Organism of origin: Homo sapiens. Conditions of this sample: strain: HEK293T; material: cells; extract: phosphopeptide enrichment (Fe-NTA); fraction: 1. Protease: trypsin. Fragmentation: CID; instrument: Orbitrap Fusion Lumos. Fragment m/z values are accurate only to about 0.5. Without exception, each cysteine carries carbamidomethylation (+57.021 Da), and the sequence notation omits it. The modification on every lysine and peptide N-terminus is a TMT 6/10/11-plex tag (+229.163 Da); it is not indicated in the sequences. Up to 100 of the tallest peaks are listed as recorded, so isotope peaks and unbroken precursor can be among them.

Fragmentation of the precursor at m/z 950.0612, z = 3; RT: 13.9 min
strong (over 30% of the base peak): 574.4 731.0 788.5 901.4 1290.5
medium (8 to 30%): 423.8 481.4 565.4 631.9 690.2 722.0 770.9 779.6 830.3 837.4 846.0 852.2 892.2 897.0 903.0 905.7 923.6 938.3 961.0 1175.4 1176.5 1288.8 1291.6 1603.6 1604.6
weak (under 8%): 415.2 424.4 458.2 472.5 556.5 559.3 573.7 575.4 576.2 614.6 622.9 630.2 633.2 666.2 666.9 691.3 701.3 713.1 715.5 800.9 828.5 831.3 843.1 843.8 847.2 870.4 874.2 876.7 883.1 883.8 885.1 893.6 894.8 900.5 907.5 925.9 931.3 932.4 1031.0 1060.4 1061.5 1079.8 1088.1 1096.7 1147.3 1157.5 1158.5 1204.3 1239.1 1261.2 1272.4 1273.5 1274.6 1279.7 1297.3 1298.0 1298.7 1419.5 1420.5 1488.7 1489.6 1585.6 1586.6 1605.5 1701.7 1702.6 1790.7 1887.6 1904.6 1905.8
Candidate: NNTAAETEDDES[+79.9663]DGEDRGGGTSGVR [0.99]
Molecular formula: C103[13C]4H172N34[15N]O54P
Monoisotopic mass: 2847.1631 Da
Intensity explained: 65%
Cleavages seen: 16 of 24
Organism: Homo sapiens
Matched peaks: 423.8: y9++, 458.2: b2+, 481.4: y10++, 559.3: b3+, 574.4: y12++, 630.2: b4+, 631.9: y13++, 633.2: y7+, 666.2: y14-H3PO4++, 690.2: y8+, 691.3: y8+ isotope, 701.3: b5+, 731.0: y15-H3PO4++, 770.9: y15-H2O++, 779.6: y15++, 788.5: y16-H3PO4++, 830.3: b6+, 831.3: b6+ isotope, 837.4: y16++, 846.0: y17-H3PO4++, 894.8: y17++, 931.3: b7+, 961.0: y19-H3PO4++, 1031.0: b17-H3PO4++, 1060.4: b8+, 1061.5: b8+ isotope, 1079.8: b17++, 1088.1: b19-H3PO4++, 1157.5: b9-H2O+, 1158.5: b9-NH3+, 1175.4: b9+, 1176.5: b9+ isotope, 1239.1: b23-H3PO4++, 1273.5: b10-NH3+, 1288.8: b24-H3PO4++, 1290.5: b10+, 1291.6: b10+ isotope, 1419.5: b11+, 1420.5: b11+ isotope, 1603.6: b13-H3PO4+, 1604.6: b13-H3PO4+ isotope, 1701.7: b13+, 1702.6: b13+ isotope, 1887.6: b15+, 1904.6: b16-H3PO4+, 1905.8: b16-H3PO4+ isotope